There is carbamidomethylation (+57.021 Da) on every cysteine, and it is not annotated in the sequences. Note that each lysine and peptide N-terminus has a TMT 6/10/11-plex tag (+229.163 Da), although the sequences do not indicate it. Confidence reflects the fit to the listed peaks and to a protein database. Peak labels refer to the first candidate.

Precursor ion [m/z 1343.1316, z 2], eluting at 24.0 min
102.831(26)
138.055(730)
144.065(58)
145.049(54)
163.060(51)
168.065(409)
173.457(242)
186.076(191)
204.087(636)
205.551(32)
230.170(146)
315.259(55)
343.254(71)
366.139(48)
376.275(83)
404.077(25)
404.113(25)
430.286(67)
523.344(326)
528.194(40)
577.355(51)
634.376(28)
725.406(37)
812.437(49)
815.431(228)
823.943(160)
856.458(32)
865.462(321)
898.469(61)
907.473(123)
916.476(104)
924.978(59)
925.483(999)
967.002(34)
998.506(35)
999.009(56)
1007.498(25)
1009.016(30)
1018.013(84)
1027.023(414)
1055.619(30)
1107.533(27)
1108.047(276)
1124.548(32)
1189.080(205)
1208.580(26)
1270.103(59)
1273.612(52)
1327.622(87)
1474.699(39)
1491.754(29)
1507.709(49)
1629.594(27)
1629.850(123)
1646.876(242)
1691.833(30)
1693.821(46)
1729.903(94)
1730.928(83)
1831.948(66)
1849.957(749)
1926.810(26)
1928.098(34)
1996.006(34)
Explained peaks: y1 +K at 376.275, y2 +F at 523.344, y4 +SD at 725.406, y5 +S at 812.437, b1 +L at 343.254, b2 +S at 430.286, b3 +F at 577.355, b4 +G at 634.376, b9 at 1124.548, a1 at 315.259, HexNAc fragment at 138.055, HexNAc fragment at 144.065, HexNAc-2H2O at 168.065, HexNAc-H2O at 186.076, HexNAc at 204.087, HexHexNAc at 366.139, Hex2HexNAc at 528.194, Y0^2+ at 823.943, Y1^2+ at 925.483, Y1+Fuc^2+ at 998.506, Y2^2+ at 1027.023, Y3^2+ at 1108.047, Y4^2+ at 1189.080, Y5^2+ at 1270.103, Y0 at 1646.876, Y1 at 1849.957, Y1+Fuc at 1996.006, intact tag at 230.170, Y1+Fuc^2+ isotope at 999.009
Peptide: LSFGSN[Glycan:HexNAc2Hex3Fuc1]SSDFK
How sure: 0.90
Theoretical neutral mass: 2684.2469 Da; Precursor mass error: +0.7 ppm; Share of listed intensity explained: 72%; Protein's organism: Homo sapiens; Precursor neutral mass: 2684.249 Da

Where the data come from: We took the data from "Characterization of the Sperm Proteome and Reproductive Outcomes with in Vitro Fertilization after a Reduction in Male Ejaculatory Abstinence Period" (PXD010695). Organism: Homo sapiens. Recorded for this sample: material: sperm from semen; clinical group: normal. Digested with trypsin. The peptide ions were fragmented by HCD; the mass spectrometer was Orbitrap Fusion.